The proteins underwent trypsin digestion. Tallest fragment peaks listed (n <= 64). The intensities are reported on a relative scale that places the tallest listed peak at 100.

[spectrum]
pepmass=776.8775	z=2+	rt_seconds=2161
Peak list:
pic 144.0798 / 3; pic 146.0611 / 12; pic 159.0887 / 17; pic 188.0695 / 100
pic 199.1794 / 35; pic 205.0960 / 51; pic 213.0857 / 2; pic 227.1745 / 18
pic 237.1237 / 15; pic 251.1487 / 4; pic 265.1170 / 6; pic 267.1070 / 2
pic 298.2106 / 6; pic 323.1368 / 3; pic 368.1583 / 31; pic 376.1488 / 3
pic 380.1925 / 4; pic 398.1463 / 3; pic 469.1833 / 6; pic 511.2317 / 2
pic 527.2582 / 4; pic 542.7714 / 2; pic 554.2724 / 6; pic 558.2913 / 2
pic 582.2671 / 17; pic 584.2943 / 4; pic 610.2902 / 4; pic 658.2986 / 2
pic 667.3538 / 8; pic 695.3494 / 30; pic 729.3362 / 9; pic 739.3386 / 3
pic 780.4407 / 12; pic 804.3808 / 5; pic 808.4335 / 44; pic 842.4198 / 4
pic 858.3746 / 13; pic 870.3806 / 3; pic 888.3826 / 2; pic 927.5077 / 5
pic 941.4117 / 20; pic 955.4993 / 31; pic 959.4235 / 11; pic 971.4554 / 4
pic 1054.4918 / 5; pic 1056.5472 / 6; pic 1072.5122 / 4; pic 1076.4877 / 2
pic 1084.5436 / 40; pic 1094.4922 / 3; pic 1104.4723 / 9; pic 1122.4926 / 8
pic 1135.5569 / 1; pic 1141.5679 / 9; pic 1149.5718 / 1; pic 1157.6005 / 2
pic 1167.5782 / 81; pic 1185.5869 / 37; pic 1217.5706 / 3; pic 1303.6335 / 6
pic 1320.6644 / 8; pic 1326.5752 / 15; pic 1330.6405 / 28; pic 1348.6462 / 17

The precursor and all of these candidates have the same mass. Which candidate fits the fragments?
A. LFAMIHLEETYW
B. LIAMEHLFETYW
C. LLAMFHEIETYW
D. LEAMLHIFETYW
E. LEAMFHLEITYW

B, peptide LIAMEHLFETYW. Matching the b and y ions to the spectrum gives 7 for A, 13 for B, 11 for C, 10 for D and 9 for E.

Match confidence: high
Peak assignments:
205.0960  y1
368.1583  y2
1326.5752  y10
227.1745  b2
298.2106  b3
558.2913  b5
695.3494  b6
808.4335  b7
955.4993  b8
1084.5436  b9
542.7714  b9 2+
1185.5869  b10
1348.6462  b11
1167.5782  b10-H2O
584.2943  b10-H2O 2+
1330.6405  b11-H2O
199.1794  a2
667.3538  a6
780.4407  a7
927.5077  a8
1056.5472  a9
1157.6005  a10
1320.6644  a11
237.1237  internal TY-CO
251.1487  internal HL
265.1170  internal TY
267.1070  internal EH
380.1925  internal EHL
398.1463  internal MEH
469.1833  internal AMEH
511.2317  internal MEHL
527.2582  internal EHLF
159.0887  imm. W